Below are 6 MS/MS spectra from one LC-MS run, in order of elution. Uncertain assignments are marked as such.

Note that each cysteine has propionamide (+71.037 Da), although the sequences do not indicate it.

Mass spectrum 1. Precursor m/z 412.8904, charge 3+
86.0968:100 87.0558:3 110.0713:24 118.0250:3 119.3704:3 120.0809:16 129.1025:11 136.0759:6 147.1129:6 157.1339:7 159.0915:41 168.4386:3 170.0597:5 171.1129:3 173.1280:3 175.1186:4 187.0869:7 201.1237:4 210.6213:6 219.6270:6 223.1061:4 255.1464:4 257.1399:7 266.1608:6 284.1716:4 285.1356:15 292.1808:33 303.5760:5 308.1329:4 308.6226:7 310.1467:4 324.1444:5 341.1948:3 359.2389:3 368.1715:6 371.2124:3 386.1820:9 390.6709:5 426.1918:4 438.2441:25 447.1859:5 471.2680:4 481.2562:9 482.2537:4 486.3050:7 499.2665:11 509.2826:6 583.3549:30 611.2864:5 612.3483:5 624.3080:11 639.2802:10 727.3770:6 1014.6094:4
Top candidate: none found
Precursor neutral mass: 1235.649 Da
Part of the spectrum fits: HFTILDAPGHK (3+, m/z 412.56): y1+ 147.1129, y2+ 284.1716, b2+ 285.1356, y3+ 341.1948, b3+ 386.1820, y4+ 438.2441, b4+ 499.2665, y5+ 509.2826, b5+ 612.3483, y6+ 624.3080, b6+ 727.3770

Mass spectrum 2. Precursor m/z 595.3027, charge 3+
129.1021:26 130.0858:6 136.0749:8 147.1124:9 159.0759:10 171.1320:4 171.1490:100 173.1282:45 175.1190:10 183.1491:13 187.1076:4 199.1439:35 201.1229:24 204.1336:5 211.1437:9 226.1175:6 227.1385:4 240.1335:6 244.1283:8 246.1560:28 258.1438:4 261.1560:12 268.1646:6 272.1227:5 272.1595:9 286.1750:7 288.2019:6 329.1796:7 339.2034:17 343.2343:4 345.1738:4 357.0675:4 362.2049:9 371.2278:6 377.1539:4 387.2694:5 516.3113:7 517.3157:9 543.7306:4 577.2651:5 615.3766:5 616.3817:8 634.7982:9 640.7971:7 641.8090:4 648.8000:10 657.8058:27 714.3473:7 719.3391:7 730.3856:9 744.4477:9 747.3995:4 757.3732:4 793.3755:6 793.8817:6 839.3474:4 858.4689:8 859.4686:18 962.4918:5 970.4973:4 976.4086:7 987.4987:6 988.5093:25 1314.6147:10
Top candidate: LKEVHENEVM[Oxidation]GLQNK (55%) / something unlisted (45%)
Precursor neutral mass: 1782.886 Da
Identified fragments:
129.1021: y1-H2O+
130.0858: y1-NH3+
147.1124: y1+
227.1385: b4-NH3++
244.1283: y2-NH3+
261.1560: y2+
343.2343: a3+
371.2278: b3+
641.8090: b11++
648.8000: y11-H2O++
657.8058: y11++
1314.6147: y11+

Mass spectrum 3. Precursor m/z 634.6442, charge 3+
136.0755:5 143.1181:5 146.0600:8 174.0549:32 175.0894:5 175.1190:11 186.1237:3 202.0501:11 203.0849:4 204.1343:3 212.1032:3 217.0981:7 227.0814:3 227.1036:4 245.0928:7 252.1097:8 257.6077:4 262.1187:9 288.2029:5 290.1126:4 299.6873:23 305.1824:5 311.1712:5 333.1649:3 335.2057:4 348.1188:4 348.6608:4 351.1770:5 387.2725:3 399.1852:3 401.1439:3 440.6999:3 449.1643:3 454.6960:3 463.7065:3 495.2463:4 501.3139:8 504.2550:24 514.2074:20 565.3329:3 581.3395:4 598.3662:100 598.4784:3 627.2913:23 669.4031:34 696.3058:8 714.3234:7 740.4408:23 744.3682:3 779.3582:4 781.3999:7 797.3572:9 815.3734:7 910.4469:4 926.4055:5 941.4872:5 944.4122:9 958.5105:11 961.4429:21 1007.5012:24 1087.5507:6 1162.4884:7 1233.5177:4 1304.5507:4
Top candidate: [Gln->pyro-Glu]-QDYRFM[Oxidation]PAQPAPAAALR (25%) / something unlisted (75%)
Precursor neutral mass: 1900.911 Da
Identified fragments:
136.0755: Y immonium
175.1190: y1+
288.2029: y2+
299.6873: y6++
311.1712: internal-APAA
335.2057: y7++
501.3139: y5+
581.3395: y6-NH3+
598.3662: y6+
669.4031: y7+
Likely also present: FNPETDFLTGK (2+, m/z 634.81): y2+ 204.1343, b2+ 262.1187, y3+ 305.1824, y5+ 565.3329, y8+ 910.4469, y9+ 1007.5012

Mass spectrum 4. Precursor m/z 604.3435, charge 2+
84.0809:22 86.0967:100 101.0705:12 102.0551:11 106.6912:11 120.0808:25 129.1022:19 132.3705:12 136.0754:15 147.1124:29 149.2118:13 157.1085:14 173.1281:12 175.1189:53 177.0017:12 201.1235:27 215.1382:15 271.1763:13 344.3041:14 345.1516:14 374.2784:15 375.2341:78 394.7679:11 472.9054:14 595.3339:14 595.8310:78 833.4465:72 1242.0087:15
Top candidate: not identified
Precursor neutral mass: 1206.672 Da

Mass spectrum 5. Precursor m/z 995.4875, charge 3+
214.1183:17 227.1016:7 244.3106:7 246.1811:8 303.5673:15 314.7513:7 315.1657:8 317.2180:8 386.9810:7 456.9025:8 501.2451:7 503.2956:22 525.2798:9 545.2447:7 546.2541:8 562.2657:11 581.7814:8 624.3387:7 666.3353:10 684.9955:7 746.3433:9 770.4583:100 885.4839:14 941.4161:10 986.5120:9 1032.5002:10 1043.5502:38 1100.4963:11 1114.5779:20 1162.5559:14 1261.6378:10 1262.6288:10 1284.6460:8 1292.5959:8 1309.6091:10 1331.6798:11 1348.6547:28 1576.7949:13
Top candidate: no peptide assigned
Precursor neutral mass: 2983.441 Da

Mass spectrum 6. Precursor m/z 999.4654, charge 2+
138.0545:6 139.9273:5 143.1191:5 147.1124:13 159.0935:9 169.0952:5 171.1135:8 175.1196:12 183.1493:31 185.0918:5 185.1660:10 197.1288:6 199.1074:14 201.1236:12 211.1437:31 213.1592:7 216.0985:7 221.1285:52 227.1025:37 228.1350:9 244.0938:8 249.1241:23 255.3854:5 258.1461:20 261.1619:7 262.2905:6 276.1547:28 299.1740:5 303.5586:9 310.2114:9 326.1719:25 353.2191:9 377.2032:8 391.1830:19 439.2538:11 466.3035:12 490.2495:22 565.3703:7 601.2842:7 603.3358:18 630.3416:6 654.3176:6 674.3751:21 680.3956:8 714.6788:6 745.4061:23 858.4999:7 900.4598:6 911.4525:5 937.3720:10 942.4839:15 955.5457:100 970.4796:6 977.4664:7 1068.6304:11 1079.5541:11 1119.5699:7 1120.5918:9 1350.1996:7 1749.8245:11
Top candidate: unassigned
Precursor neutral mass: 1996.916 Da

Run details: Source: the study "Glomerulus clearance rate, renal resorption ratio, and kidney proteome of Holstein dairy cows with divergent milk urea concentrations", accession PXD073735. Source organism: Bos taurus. Conditions of this sample: strain: German Holstein; material: kidney cortex and medulla; medium: total mixed ration, 15% crude protein. Protein digestion was performed with trypsin. Spectra from Q Exactive HF.